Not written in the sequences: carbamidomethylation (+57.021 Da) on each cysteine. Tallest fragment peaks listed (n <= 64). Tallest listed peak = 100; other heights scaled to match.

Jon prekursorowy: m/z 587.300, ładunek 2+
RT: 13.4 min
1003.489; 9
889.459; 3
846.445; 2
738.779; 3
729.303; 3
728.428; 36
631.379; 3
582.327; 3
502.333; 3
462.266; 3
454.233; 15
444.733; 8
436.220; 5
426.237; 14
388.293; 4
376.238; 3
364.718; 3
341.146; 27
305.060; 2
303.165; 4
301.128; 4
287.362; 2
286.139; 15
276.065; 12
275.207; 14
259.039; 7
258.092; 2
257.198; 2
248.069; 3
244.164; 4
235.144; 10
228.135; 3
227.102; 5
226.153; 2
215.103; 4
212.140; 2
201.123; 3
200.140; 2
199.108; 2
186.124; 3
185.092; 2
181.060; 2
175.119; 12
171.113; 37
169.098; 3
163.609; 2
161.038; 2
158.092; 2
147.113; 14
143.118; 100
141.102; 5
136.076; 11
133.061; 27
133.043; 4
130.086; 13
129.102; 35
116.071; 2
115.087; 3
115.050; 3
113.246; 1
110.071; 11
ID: AVDCPENIKK
P(correct): 0.99
Mods: only the fixed ones
Explained intensity: 68%
Bond coverage: 8 of 9
Protein match: Serine/threonine-protein kinase Chk1 (CHEK1, O14757)
Residues: 45-54
Protein's organism: Homo sapiens
Neutral mass: 1172.585 Da
Order not fixed by the main ion series: A1-V2
Identified fragments:
y1-H2O 129.102
y1-NH3 130.086
immonium C(cam) 133.043
a2 143.118
y1 147.113
b2 171.113
PE-CO internal 199.108
NI-CO internal 200.140
VD internal 215.103
PE internal 227.102
NI internal 228.135
DC-CO internal 248.069
y2-H2O 257.198
CP internal 258.092
y2 275.207
DC internal 276.065
b3 286.139
PEN internal 341.146
y6(2+) 364.718
y3 388.293
y7-NH3(2+) 436.220
y7(2+) 444.733
y4 502.333
PENIK internal 582.327
y5 631.379
y6 728.428
y8 1003.489

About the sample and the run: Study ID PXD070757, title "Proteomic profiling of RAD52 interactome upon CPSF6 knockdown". Taxonomy: Homo sapiens. The sample: strain: HEK293T; material: cells; genotype: control shRNA; extract: anti-FLAG immunoprecipitation. The peptides result from digestion with trypsin. Recorded with HCD fragmentation (instrument: Q Exactive).